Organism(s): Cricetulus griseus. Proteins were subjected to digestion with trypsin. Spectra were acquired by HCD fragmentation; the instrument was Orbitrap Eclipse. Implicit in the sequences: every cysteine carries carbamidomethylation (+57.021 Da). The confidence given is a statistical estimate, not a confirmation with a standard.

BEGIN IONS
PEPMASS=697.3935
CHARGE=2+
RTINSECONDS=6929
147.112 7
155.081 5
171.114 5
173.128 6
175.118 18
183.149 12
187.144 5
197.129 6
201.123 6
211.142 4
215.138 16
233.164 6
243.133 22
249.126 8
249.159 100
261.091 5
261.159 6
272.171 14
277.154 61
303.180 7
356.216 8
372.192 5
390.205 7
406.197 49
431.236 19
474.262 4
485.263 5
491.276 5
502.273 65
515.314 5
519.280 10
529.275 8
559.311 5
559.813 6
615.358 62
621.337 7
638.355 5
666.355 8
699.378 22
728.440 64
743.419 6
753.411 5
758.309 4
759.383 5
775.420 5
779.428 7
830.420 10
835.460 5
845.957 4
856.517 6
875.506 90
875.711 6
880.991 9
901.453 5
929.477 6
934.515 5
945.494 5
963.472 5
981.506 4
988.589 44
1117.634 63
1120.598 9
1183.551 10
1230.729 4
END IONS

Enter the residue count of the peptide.
Residues: 11.

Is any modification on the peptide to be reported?
No, nothing to report.

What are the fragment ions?
y1: 175.118
y2: 303.180
y3: 431.236
y4: 502.273
y5: 615.358
y6: 728.440
y7: 875.506
y8: 988.589
y9: 1117.634
y9^2: 559.311
y10: 1230.729
b2: 277.154
b3: 406.197
b4: 519.280
b5: 666.355
b6: 779.428
y6-NH3^2: 356.216
a2: 249.159
a5: 638.355
int LE-CO: 215.138
int LF-CO: 233.164
int LE: 243.133
int LF: 261.159
y9^2 isotope: 559.813

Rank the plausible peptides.
1) YLELFLLAQQR [0.99]
Probably mixed in: LKTLEEDVMEAMGIQEPR (3+, m/z 697.01): y2 272.171, y4 529.275, y6 699.378, y7 830.420, y8 901.453